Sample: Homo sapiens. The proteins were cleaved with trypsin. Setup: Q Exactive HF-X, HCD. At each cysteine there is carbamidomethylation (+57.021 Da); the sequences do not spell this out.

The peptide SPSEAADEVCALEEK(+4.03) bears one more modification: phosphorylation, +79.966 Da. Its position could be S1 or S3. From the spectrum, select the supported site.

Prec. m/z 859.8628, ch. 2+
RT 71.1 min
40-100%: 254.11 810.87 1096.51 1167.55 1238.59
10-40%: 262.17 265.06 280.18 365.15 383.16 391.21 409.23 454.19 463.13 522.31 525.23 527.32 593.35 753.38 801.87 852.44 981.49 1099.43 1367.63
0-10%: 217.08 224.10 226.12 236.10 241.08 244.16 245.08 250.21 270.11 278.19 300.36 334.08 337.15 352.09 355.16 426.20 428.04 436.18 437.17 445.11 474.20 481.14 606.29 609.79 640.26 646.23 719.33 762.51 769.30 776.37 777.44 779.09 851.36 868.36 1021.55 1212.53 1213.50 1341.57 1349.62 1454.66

Localized to S1: S(+79.97)PSEAADEVCALEEK(+4.03). The site that agrees with b(2) at 265.06, y(14)++ at 776.37 and y(13) at 1454.66 is S1 and not S3.

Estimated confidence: 99%
What each peak is: [(217.08, "internal SE"), (245.08, "internal DE"), (254.11, "b(3)-H3PO4"), (262.17, "y(2)-H2O"), (265.06, "b(2)"), (280.18, "y(2)"), (334.08, "b(3)-H2O"), (352.09, "b(3)"), (383.16, "b(4)-H3PO4"), (391.21, "y(3)-H2O"), (409.23, "y(3)"), (454.19, "b(5)-H3PO4"), (463.13, "b(4)-H2O"), (474.20, "internal CALE"), (481.14, "b(4)"), (522.31, "y(4)"), (525.23, "b(6)-H3PO4"), (593.35, "y(5)"), (640.26, "b(7)-H3PO4"), (719.33, "y(13)-NH3++"), (753.38, "y(6)"), (769.30, "b(8)-H3PO4"), (776.37, "y(14)++"), (810.87, "p-H3PO4++"), (852.44, "y(7)"), (868.36, "b(9)-H3PO4"), (981.49, "y(8)"), (1096.51, "y(9)"), (1099.43, "b(11)-H3PO4"), (1167.55, "y(10)"), (1212.53, "b(12)-H3PO4"), (1238.59, "y(11)"), (1341.57, "b(13)-H3PO4"), (1349.62, "y(12)-H2O"), (1367.63, "y(12)"), (1454.66, "y(13)")]